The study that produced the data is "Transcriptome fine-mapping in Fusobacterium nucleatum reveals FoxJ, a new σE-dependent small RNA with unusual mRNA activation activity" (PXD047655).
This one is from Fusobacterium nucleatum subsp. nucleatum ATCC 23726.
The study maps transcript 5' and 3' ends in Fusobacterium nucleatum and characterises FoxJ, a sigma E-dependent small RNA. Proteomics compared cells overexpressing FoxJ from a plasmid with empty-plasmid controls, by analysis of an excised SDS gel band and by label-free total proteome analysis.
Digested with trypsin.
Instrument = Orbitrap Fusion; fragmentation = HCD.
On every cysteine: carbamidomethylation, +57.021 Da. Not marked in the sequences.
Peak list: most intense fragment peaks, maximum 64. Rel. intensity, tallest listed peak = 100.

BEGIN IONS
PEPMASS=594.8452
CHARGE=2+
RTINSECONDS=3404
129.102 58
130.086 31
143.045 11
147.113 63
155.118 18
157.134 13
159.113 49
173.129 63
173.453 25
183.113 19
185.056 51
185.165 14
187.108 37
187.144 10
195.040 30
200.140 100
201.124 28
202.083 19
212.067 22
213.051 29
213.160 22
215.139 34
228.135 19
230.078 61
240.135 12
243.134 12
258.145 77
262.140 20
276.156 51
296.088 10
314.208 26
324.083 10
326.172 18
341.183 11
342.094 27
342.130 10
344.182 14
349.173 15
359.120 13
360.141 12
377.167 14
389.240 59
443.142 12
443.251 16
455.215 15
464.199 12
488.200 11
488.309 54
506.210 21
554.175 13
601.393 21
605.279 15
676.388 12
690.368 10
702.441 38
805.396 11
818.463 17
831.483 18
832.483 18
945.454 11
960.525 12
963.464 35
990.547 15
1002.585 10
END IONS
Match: SVAIKDDSLLK
How sure: 99%
Modifications: none; Elemental formula: C52H93N13O18; Monoisotopic mass: 1187.6762 Da; Error: -0.3 ppm; Explained intensity: 22%; Protein's organism: Fusobacterium nucleatum; Measured neutral mass: 1187.676 Da; Order taken from the database: S1-V2, D6-L10
Fragment ions: 258.145 (b3); 147.113 (y1); 129.102 (y1-H2O); 159.113 (a2); 187.108 (b2); 130.086 (y1-NH3); 818.463 (y7); 240.135 (b3-H2O); 690.368 (y6); 1002.585 (y9)
Further peaks fit a co-eluting peptide: DNEETIVIEK/2 at m/z 595.30, with 230.078 (b2); 276.156 (y2); 359.120 (b3); 389.240 (y3); 488.309 (y4); 601.393 (y5); 702.441 (y6); 831.483 (y7); 960.525 (y8)